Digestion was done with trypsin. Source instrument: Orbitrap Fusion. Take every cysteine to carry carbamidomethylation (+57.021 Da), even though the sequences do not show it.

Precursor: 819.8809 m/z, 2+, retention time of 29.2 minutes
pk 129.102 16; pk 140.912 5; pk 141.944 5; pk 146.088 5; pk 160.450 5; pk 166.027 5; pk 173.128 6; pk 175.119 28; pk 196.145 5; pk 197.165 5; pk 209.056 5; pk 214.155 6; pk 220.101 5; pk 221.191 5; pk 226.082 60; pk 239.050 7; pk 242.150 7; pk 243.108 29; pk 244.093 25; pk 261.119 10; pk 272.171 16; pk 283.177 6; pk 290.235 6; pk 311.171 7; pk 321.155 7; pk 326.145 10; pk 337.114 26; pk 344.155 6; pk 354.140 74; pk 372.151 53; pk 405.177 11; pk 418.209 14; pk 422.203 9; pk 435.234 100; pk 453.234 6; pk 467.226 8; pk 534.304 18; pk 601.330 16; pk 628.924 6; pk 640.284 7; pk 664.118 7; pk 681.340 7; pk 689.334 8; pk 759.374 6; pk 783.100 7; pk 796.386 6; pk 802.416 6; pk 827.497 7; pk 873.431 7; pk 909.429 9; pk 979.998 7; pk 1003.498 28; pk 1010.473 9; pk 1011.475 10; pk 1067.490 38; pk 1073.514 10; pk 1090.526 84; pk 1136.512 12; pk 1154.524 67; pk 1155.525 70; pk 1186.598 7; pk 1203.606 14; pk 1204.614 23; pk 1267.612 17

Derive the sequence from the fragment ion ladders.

The precursor at m/z 819.8809 with charge 2+ has a neutral mass of 1637.747 Da.

Starting from water plus a proton (19.018), the y series reads from the C-terminus:
y1 175.119: +156.101 = R
y3 435.234: +260.115 = possibly L/I + M(+15.99), or P + Y (order not shown)
y4 534.304: +99.070 = V
y5 681.340: +147.036 = M(+15.99)
y7 909.429: +228.089 = possibly M + P, or N + N (order not shown)
y8 1010.473: +101.044 = T
y9 1067.490: +57.017 = G
y10 1154.524: +87.034 = S
y11 1267.612: +113.088 = L/I
From: last y ion; to: whole peptide (MH+); difference: 371.14 = a gap, left open

b series read N-terminus first; origin at a proton (1.007):
b2 244.093: +243.086 = possibly D + Q, or E + N, or G + W (order not shown)
b3 372.151: +128.058 = Q

The steps fix {243.086}QLSGT{228.089}M[Oxidation]V{260.115}R, where a mass stands for residues that they leave open. L stands for leucine or isoleucine, which have the same mass.

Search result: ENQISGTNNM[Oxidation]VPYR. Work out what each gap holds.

- EN: calculated 243.086, observed 243.086
- NN: calculated 228.086, observed 228.089
- PY: calculated 260.116, observed 260.115
The peptide's calculated mass is 1637.747 Da.

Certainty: almost certain, 99%
What each peak is: 175.119 (y1); 214.155 (int QI-28); 226.082 (b2-18); 242.150 (int QI); 243.108 (int NQ); 244.093 (b2); 321.155 (y2-17); 344.155 (a3); 354.140 (b3-18); 372.151 (b3); 418.209 (y3-17); 435.234 (y3); 467.226 (b4-18); 534.304 (y4); 681.340 (y5); 689.334 (y12-18^2+); 909.429 (y7); 1003.498 (y9-64); 1010.473 (y8); 1011.475 (y8 isotope); 1067.490 (y9); 1090.526 (y10-64); 1136.512 (y10-18); 1154.524 (y10); 1155.525 (y10 isotope); 1203.606 (y11-64); 1267.612 (y11)